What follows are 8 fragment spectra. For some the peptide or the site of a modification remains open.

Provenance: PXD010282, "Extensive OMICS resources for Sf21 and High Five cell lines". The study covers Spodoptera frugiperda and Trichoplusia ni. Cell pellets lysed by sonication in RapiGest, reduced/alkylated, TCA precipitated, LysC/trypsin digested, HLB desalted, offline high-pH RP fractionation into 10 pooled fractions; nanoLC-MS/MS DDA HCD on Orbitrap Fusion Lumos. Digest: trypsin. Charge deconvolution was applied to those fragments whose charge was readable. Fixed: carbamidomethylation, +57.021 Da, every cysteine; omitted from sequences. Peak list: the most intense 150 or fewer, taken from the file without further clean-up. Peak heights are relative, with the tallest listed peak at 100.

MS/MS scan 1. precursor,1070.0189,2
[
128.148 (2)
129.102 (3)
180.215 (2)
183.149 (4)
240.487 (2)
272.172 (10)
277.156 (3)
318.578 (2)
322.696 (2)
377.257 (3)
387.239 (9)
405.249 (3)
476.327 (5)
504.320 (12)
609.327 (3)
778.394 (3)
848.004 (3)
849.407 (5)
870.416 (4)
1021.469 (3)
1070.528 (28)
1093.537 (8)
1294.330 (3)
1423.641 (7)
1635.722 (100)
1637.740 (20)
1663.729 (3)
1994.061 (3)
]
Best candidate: KYLVPDTNDMIWQTQMR (0.90)
Peaks accounted for: 849.407 -> y6, 1093.537 -> y8, 1423.641 -> y11, 1635.722 -> y13, 405.249 -> b3, 504.320 -> b4, 387.239 -> b3-18, 377.257 -> a3, 476.327 -> a4, 277.156 -> YL internal

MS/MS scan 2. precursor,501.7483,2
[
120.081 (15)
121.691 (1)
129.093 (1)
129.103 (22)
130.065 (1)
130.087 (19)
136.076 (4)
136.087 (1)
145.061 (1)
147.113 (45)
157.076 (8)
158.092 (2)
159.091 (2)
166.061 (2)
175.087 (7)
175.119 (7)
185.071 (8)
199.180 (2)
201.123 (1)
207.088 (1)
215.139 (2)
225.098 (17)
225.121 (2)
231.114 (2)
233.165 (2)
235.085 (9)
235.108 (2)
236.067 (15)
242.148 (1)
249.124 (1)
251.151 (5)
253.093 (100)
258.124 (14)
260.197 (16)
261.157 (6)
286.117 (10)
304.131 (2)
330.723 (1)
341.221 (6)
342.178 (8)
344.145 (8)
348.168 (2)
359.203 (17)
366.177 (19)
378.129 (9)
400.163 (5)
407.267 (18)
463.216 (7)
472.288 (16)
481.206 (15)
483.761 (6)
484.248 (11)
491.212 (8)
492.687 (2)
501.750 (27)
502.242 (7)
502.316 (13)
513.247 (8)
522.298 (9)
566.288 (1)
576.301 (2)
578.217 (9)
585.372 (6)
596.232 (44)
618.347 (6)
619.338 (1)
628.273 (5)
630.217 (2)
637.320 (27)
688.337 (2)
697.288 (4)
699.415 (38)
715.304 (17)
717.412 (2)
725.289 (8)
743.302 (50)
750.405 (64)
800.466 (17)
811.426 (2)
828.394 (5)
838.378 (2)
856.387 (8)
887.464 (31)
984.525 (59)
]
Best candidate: DHIDDFLK (0.99)
Peaks accounted for: 147.113 -> y1, 260.197 -> y2, 407.267 -> y3, 522.298 -> y4, 637.320 -> y5, 750.405 -> y6, 887.464 -> y7, 253.093 -> b2, 366.177 -> b3, 481.206 -> b4, 596.232 -> b5, 743.302 -> b6, 856.387 -> b7, 129.103 -> y1-18, 130.087 -> y1-17, 235.085 -> b2-18, 348.168 -> b3-18, 578.217 -> b5-18, 725.289 -> b6-18, 838.378 -> b7-18, 225.098 -> a2, 715.304 -> a6, 828.394 -> a7, 501.750 -> parent^2+, 251.151 -> HI internal, 344.145 -> IDD internal, 378.129 -> DDF internal, 491.212 -> IDDF internal, 120.081 -> immonium F

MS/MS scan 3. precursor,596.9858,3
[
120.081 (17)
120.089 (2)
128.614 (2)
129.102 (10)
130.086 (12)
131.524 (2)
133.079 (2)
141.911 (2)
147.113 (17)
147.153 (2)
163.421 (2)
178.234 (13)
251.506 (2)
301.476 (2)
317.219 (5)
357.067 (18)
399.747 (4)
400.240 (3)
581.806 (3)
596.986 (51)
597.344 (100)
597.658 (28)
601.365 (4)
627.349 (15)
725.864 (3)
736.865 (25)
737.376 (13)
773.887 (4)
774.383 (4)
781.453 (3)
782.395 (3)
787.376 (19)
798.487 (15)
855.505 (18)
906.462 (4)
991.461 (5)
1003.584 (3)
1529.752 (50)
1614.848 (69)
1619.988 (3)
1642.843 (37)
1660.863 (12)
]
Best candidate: LLREDCFGPIRDGIK (0.99)
Peaks accounted for: 147.113 -> y1, 317.219 -> y3, 798.487 -> y7, 399.747 -> y7^2+, 855.505 -> y8, 581.806 -> y10^2+, 627.349 -> b5, 787.376 -> b6, 991.461 -> b8, 736.865 -> b12^2+, 1529.752 -> b13, 1642.843 -> b14, 129.102 -> y1-18, 130.086 -> y1-17, 781.453 -> y7-17, 1614.848 -> a14, 596.986 -> parent^3+, 120.081 -> immonium F

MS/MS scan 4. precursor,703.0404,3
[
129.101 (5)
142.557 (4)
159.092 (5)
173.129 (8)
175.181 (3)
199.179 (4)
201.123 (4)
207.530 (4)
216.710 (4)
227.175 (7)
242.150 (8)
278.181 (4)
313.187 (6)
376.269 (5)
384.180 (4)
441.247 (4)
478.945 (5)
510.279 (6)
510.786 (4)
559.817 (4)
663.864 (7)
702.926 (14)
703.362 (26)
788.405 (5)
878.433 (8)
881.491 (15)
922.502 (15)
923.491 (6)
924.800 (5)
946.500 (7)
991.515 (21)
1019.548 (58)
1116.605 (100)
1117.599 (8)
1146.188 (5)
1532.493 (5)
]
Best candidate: WQQHQGLLPPGTTIDLFR (0.60)
Peaks accounted for: 922.502 -> y8, 1019.548 -> y9, 510.279 -> y9^2+, 1116.605 -> y10, 878.433 -> b7, 991.515 -> b8, 199.179 -> LL-28 internal, 227.175 -> LL internal, 159.092 -> immonium W, 1117.599 -> y10 iso1

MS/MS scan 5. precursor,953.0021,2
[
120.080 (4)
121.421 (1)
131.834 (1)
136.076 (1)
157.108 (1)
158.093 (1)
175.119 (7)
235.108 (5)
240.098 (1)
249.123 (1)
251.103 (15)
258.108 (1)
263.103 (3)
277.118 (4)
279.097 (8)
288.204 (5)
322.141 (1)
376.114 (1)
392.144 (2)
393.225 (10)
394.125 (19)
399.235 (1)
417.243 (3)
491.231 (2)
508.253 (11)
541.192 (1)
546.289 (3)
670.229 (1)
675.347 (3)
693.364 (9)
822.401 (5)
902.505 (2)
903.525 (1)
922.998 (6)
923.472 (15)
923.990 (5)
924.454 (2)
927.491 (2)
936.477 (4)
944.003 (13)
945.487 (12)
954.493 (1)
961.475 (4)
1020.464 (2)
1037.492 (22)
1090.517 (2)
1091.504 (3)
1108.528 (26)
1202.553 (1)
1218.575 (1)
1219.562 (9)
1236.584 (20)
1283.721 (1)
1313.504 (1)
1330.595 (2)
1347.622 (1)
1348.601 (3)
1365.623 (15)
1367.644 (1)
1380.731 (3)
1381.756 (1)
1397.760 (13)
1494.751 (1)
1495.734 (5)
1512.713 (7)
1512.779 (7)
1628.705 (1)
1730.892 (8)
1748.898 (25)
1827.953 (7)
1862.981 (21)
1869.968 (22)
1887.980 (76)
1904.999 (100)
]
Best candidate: RLEFELRPGALDDFAR (0.90)
Peaks accounted for: 175.119 -> y1, 393.225 -> y3, 508.253 -> y4, 961.475 -> y9, 1748.898 -> y15, 399.235 -> b3, 675.347 -> b5, 1397.760 -> b12, 1512.779 -> b13, 1730.892 -> b15, 157.108 -> y1-18, 158.093 -> y1-17, 1380.731 -> b12-17, 944.003 -> parent-18^2+, 1904.999 -> parent, 120.080 -> immonium F

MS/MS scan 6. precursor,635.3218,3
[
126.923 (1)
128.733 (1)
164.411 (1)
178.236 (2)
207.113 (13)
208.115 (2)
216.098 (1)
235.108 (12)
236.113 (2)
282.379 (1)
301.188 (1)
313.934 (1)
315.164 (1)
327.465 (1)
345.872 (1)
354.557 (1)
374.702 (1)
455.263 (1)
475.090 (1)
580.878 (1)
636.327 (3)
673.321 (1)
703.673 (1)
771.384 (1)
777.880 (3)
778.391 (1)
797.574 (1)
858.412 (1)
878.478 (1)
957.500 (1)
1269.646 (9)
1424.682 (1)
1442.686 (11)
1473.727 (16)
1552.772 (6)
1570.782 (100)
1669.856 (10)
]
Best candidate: SFVPPVRDEESETQRK (0.60)
Peaks accounted for: 374.702 -> y6^2+, 1473.727 -> y12, 1570.782 -> y13, 1669.856 -> y14, 235.108 -> b2, 1552.772 -> y13-18, 207.113 -> a2, 208.115 -> a2 iso1, 236.113 -> b2 iso1

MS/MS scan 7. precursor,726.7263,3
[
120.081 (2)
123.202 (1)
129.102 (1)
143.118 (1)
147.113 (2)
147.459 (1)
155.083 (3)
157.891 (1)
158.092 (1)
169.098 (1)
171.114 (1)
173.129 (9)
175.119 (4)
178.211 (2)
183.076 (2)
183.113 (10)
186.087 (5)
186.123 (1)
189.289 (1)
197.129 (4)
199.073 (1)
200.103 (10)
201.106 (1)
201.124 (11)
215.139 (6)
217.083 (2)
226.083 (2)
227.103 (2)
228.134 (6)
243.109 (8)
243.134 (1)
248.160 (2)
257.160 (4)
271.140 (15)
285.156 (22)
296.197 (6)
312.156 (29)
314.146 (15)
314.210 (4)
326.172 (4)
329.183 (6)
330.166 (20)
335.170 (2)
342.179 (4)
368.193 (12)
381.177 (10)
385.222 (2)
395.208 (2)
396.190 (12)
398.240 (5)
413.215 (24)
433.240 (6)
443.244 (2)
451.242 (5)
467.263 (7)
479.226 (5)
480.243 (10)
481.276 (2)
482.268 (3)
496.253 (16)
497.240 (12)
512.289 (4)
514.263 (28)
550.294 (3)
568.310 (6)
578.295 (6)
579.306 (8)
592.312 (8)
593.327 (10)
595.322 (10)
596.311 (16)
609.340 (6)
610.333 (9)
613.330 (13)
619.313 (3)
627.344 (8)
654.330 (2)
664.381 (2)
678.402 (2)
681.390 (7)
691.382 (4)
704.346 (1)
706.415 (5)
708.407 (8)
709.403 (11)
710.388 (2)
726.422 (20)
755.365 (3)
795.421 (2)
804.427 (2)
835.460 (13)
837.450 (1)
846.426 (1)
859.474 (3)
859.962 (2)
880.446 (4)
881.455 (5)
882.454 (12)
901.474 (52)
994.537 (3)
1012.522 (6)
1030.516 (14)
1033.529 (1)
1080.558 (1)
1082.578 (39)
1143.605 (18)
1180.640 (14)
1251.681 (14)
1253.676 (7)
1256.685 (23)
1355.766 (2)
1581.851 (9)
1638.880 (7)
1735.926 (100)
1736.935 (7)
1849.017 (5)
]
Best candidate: LSELPGPEVLLEPGKADGQTK (0.99)
Peaks accounted for: 147.113 -> y1, 248.160 -> y2, 433.240 -> y4, 619.313 -> y6, 804.427 -> y8, 901.474 -> y9, 451.242 -> y9^2+, 1030.516 -> y10, 1143.605 -> y11, 1256.685 -> y12, 1355.766 -> y13, 1581.851 -> y15, 1638.880 -> y16, 1735.926 -> y17, 1849.017 -> y18, 201.124 -> b2, 330.166 -> b3, 443.244 -> b4, 129.102 -> y1-18, 1012.522 -> y10-18, 859.474 -> y17-18^2+, 859.962 -> y17-17^2+, 183.113 -> b2-18, 312.156 -> b3-18, 579.306 -> b6-18, 173.129 -> a2, 257.160 -> GKA internal, 326.172 -> PEV internal, 381.177 -> PGPE internal, 480.243 -> PGPEV internal, 593.327 -> PGPEVL internal, 1736.935 -> y17 iso1

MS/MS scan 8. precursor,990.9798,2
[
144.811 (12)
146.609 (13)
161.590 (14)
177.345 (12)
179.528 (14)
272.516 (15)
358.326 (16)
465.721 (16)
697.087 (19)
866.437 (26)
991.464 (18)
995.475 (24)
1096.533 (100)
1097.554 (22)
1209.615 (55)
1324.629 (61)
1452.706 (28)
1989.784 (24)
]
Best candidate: ITGEQQDITETFESGVAR (0.90)
Peaks accounted for: 866.437 -> y8, 995.475 -> y9, 1096.533 -> y10, 1209.615 -> y11, 1324.629 -> y12, 1452.706 -> y13